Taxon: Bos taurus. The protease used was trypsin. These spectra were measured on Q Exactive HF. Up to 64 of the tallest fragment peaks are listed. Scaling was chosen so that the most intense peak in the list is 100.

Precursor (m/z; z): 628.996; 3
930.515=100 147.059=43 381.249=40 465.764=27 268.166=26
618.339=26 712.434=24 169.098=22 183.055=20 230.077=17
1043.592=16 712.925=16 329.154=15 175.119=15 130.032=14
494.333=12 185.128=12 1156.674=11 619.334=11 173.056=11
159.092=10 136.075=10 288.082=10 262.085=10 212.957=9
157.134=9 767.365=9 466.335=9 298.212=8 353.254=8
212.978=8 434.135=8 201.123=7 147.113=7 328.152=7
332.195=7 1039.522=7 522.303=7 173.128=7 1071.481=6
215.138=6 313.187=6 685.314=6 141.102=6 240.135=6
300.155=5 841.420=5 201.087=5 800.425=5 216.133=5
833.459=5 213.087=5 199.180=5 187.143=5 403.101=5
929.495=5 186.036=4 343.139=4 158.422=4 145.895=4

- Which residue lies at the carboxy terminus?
  Arginine, symbol R.

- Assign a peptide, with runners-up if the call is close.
  DGDC(pam)PAVLIPSKPFAQR, very high

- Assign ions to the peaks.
  930.515 (y8) | 381.249 (internal PAVL) | 465.764 (y8^2) | 268.166 (internal PAV) | 618.339 (y5) | 712.434 (y13^2) | 1043.592 (y9) | 175.119 (y1) | 494.333 (internal PAVLI) | 1156.674 (y10) | 173.056 (b2) | 288.082 (b3) | 522.303 (y9^2) | 313.187 (internal PSK) | 833.459 (y7)

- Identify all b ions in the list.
  b2 and b3.

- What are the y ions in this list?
  y1, y5, y7, y8, y9, y10 and y13.

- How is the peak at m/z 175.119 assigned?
  It is y1 at m/z 175.119: the last residue (R), charge 1+.